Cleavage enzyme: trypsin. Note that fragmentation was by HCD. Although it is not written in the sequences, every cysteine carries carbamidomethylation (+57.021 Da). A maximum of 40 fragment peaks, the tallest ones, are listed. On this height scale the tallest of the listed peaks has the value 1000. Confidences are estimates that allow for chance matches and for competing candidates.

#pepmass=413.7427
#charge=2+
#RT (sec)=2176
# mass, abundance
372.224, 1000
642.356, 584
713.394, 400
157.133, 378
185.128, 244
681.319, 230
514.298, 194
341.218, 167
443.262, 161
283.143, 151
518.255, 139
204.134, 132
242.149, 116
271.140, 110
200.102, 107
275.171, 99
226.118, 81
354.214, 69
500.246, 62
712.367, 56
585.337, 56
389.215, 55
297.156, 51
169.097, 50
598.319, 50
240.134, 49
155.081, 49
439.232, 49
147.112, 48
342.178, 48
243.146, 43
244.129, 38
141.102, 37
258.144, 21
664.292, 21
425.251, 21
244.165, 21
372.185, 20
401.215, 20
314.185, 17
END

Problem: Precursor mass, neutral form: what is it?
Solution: From (m/z − 1.00728) × 2 we get 825.471 Da.

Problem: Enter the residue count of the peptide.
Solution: Its length is 10 residues.

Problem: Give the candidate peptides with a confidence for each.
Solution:
- IAGAAAPAGK	secure

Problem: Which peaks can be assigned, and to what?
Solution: int. AP-CO 141.102, y1 147.112, a2 157.133, int. AP 169.097, b2 185.128, int. AGA 200.102, y2 204.134, int. PAG 226.118, int. AAP 240.134, b3 242.149, y3-NH3 258.144, int. AGAA 271.140, y3 275.171, int. APAG 297.156, y4-H2O 354.214, y4 372.224, y5 443.262, y6 514.298, y7 585.337, y8 642.356, y9 713.394

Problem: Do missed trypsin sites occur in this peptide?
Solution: Missed cleavages: none.

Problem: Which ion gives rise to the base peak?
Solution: The ion y4 accounts for m/z 372.224: the last 4 residues (PAGK), charge 1+.